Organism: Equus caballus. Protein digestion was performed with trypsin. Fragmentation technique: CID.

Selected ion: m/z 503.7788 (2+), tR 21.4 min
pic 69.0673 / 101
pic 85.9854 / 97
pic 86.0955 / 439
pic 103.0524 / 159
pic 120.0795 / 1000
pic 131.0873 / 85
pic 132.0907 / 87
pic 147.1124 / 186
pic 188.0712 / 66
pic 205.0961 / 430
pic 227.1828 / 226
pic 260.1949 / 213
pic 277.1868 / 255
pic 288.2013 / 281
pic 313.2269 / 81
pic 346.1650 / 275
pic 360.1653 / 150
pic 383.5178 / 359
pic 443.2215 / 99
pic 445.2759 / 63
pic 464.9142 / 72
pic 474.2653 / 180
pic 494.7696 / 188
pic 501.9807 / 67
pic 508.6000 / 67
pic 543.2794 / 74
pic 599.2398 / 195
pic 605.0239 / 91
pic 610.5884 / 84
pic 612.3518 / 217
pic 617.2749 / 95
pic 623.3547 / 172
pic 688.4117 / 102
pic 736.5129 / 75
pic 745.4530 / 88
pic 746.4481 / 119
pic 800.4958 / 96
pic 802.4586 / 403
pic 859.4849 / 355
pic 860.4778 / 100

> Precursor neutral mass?
The value is 1005.543 Da, the product of (m/z − 1.00728) and 2.

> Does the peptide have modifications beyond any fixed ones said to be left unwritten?
None.

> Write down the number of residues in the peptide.
10 residues in total.

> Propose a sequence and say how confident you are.
FGGGSLDLLK (prob. 0.99)

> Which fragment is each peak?
y1 (147.1124), y2 (260.1949), y6 (688.4117), y7 (745.4530), y8 (802.4586), y9 (859.4849), b2 (205.0961), parent-H2O++ (494.7696), imm(L/I) (86.0955), imm(F) (120.0795)

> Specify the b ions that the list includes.
b2.

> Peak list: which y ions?
y1, y2, y6, y7, y8 and y9.